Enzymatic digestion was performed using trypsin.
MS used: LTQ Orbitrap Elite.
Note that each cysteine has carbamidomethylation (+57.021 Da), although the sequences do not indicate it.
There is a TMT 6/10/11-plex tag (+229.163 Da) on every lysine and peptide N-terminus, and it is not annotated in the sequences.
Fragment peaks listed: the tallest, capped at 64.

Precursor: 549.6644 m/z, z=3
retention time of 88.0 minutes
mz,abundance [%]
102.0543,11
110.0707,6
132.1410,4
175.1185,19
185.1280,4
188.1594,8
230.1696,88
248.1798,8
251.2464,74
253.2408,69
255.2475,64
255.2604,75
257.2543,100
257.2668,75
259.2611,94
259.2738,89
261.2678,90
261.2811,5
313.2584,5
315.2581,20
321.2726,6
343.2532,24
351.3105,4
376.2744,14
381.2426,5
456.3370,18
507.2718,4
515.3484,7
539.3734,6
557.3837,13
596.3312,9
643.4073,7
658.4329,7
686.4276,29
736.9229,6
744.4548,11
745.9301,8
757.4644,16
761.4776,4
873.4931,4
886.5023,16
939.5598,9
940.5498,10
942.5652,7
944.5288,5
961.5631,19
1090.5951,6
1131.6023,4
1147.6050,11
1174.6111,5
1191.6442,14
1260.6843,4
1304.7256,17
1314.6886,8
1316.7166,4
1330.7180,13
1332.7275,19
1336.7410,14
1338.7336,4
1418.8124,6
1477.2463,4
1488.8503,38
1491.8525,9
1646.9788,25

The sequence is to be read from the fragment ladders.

The 3+ precursor ion, m/z 549.6644, has neutral mass 1645.971 Da.

y series, reading in from the C-terminus, initial value water plus a proton (19.018):
y1 175.1185: +156.1007 = R
y 761.4776: +586.3591 = residues left unassigned
y 961.5631: +200.0855 = tentatively A + E, order unknown
y 1090.5951: +129.0320 = E
y 1191.6442: +101.0491 = T
y 1304.7256: +113.0814 = L/I
The whole peptide (MH+) lies 342.25 above the last y ion, matching L/I with the terminal +229.16

b-ion ladder, read starting at the N-terminus, from a single proton (1.007):
b1 343.2532: +342.2459 = L/I with the terminal +229.16
b2 456.3370: +113.0838 = L/I
b3 557.3837: +101.0467 = T
b4 686.4276: +129.0439 = E
b5 757.4644: +71.0368 = A
b6 886.5023: +129.0379 = E

From these steps alone: LLTEAE[586.3591]R. L stands for leucine or isoleucine, which have the same mass.

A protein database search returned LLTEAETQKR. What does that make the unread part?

586.3591 Da is TQK(+229.16), whose residues add up to 586.364.
Calculated mass 1645.977 Da; observed 1645.971 Da.

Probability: 99%
Fragment matches: 102.0543: Imm-E, 175.1185: y1, 230.1696: whole tag, 315.2581: a1, 343.2532: b1, 381.2426: y4++, 456.3370: b2, 515.3484: y2-NH3, 539.3734: b3-H2O, 557.3837: b3, 596.3312: y8++, 643.4073: y3-NH3, 658.4329: a4, 686.4276: b4, 744.4548: y4-NH3, 757.4644: b5, 761.4776: y4, 873.4931: y5-NH3, 886.5023: b6, 944.5288: y6-NH3, 961.5631: y6, 1090.5951: y7, 1174.6111: y8-NH3, 1191.6442: y8, 1304.7256: y9, 1646.9788: precursor